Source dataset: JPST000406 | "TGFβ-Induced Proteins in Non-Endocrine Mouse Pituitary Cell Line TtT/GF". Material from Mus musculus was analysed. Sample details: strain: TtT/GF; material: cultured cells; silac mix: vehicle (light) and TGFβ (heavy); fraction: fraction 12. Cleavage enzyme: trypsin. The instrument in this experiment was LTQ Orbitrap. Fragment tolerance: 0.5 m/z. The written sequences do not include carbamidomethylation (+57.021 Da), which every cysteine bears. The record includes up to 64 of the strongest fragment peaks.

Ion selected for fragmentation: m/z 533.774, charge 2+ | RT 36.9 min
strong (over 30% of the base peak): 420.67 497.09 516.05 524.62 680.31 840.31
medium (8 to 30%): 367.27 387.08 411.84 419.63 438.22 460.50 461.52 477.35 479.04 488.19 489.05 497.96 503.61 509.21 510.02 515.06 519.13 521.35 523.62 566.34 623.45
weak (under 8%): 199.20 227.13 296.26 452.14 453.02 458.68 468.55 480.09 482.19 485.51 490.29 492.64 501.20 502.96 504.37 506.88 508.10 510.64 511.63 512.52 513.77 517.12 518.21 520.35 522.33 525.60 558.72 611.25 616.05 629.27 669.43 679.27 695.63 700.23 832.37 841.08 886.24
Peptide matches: {"LLCGGGAAADR(+6)": 0.99}
Chemical formula: C36[13C]6H73N15O15S | Calculated mass: 1065.5333 Da | Explained intensity: 49% | Bonds covered: 8 of 10 | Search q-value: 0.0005 | Organism: Mus musculus | Precursor neutral mass: 1065.533 Da
Assigned peaks:
* 420.67 = y9²⁺
* 840.31 = y9
* 524.62 = p-H2O²⁺
* 680.31 = y8
* 509.21 = y5
* 411.84 = y9-H2O²⁺
* 387.08 = b3
* 566.34 = y6
* 438.22 = y4
* 477.35 = y10²⁺
* 367.27 = y3
* 227.13 = b2
* 501.20 = b5
* 199.20 = a2
* 700.23 = b8
* 629.27 = b7
* 611.25 = b7-H2O
* 296.26 = y2